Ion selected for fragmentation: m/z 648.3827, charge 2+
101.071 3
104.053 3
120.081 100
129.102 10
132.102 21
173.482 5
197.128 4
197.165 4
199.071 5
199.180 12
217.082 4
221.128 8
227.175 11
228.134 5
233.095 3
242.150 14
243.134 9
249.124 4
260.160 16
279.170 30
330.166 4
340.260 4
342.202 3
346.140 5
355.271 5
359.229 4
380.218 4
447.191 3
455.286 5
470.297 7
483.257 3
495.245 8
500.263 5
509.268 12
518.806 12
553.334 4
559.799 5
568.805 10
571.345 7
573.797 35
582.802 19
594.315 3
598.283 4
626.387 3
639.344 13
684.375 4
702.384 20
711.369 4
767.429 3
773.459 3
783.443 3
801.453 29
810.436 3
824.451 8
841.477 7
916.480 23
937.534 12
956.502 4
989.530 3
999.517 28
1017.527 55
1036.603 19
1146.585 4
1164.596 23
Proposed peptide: IIIDPSQGLVQL
How sure: confident, 99%
PTMs: none; Monoisotopic mass: 1294.7497 Da; Mass error: +0.9 ppm; Share of listed intensity explained: 22%; Backbone bonds with an ion: 8 of 11; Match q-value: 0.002; Organism: Homo sapiens; Neutral mass: 1294.751 Da
Assigned peaks: Q immonium 101.07, y1+ 132.10, a2+ 199.18, b2+ 227.18, y2-H2O+ 242.15, y2-NH3+ 243.13, y2+ 260.16, b3+ 340.26, y3-NH3+ 342.20, y3+ 359.23, b4+ 455.29, b7+ 767.43, b8+ 824.45, y8+ 841.48, b9+ 937.53, y9+ 956.50, b10+ 1036.60
Looks chimeric with: KLLDTMVDTFL, 2+, precursor 648.35. Ions: y2+ 279.17, b3+ 355.27, y3+ 380.22, b4+ 470.30, y4+ 495.25, b5+ 571.35, y5+ 594.32, b6+ 702.38, b7+ 801.45, b8+ 916.48, b9+ 1017.53, b10+ 1164.60

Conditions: The sample was taken from Homo sapiens. Experimental condition: run type: fraction series; strain: SK-N-MC expressing HLA-A*02:01; material: cells; health: Ewing sarcoma; treatment: interferon gamma; dose: 100 IU/mL; time: 24 h; extract: HLA class I peptides (bb7.2 immunoprecipitation); fraction: 1. Protease digestion: not performed. The spectra come from Orbitrap Fusion, and fragmentation was by HCD.